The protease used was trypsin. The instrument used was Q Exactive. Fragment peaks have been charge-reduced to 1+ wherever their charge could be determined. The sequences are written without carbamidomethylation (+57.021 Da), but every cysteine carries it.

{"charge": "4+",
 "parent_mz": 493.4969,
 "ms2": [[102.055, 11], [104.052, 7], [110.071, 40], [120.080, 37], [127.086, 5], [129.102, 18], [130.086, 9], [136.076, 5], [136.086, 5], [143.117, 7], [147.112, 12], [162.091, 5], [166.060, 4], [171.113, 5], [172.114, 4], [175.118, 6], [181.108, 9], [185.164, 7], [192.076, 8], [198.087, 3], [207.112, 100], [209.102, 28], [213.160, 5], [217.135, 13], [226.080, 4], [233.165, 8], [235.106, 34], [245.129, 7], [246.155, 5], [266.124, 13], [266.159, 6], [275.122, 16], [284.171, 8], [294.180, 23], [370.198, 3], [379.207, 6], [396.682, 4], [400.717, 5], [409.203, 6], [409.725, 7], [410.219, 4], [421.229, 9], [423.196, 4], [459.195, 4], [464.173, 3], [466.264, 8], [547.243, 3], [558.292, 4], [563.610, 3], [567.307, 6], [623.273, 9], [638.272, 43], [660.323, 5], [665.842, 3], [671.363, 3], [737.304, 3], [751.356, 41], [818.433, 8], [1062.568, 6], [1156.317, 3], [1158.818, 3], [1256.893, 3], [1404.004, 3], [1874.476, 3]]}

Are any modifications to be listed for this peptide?
No, nothing to report.

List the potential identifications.
AHGIDENTAMIFLHHHK, probability 99%

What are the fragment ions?
imm(H) (110.071); imm(F) (120.080); b2 (209.102); y1-H2O (129.102); b3 (266.124); y1 (147.112); imm(E) (102.055); a2 (181.108); b6 (623.273); y1-NH3 (130.086); y3 (421.229); y2 (284.171); y6 (818.433); y7++ (466.264); imm(M) (104.052); y6++ (409.725); y2-H2O (266.159); b4 (379.207); y8 (1062.568); y9++ (567.307); internal HGID (423.196); y4 (558.292); y5 (671.363); y11-H2O++ (665.842)

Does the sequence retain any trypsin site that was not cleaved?
Missed sites: 0.

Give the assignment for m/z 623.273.
The peak at m/z 623.273 is the ion b6, which here means the first 6 residues (AHGIDE), charge 1+.

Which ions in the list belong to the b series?
b2, b3, b4 and b6.